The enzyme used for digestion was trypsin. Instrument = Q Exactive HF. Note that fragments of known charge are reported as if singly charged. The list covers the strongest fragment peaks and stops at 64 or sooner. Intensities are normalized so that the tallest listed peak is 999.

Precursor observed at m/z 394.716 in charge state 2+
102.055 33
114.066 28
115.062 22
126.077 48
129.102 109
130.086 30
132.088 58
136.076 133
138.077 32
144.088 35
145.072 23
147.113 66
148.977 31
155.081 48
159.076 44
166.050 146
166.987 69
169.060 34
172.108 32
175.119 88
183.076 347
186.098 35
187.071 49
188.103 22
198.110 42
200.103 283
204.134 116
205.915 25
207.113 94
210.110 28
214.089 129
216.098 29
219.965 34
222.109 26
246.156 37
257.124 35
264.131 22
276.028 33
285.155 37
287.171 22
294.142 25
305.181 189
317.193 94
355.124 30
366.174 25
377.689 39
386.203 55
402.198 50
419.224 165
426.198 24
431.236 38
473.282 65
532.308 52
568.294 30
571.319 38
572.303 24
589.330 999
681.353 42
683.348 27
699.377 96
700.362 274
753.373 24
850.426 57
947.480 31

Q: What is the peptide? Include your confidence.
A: AQGLNTGK
Assignment confidence: very high
Alternative assignments: none close

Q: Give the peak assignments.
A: 589.330 -> y6 | 183.076 -> b2-NH3 | 200.103 -> b2 | 700.362 -> y7-NH3 | 305.181 -> y3 | 419.224 -> y4 | 204.134 -> y2 | 129.102 -> y1-H2O | 699.377 -> y7-H2O | 147.113 -> y1 | 386.203 -> prec-NH3++ | 532.308 -> y5 | 402.198 -> y4-NH3 | 159.076 -> int TG | 571.319 -> y6-H2O | 285.155 -> int GLN | 257.124 -> b3 | 172.108 -> a2 | 130.086 -> y1-NH3 | 216.098 -> int NT | 572.303 -> y6-NH3 | 287.171 -> y3-H2O | 188.103 -> int NT-CO

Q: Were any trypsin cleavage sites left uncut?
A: It has none.

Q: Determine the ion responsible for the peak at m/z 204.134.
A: At m/z 204.134 the ion is y2, which denotes the last 2 residues (GK), charge 1+.

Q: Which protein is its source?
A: Phosphoglycerate kinase (pgk, P74421), residues 233 to 240.

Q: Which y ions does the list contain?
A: y1, y2, y3, y4, y5 and y6.